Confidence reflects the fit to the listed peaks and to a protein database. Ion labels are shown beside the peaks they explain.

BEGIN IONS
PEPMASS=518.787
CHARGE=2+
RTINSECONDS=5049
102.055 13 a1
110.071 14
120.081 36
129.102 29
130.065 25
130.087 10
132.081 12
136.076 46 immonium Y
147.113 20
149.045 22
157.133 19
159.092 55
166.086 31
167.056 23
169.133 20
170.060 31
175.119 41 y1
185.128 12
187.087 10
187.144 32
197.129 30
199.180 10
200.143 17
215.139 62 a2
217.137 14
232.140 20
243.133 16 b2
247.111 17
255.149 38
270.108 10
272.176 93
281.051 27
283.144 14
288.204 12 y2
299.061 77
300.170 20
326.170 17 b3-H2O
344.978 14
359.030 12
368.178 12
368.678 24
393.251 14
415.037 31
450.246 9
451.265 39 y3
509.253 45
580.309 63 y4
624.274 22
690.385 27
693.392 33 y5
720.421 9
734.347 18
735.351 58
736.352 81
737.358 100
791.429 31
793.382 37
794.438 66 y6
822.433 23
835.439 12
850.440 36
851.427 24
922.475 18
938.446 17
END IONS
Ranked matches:
1. ELTLEYIR | confident
PTMs: none
Matched intensity: 22%
Order not shown by the fragments: E1-L2

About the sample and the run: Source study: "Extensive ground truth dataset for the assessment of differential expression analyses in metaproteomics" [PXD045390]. The proteins were cleaved with trypsin. The mass spectrometer used was Orbitrap Exploris 480, with HCD as the fragmentation method.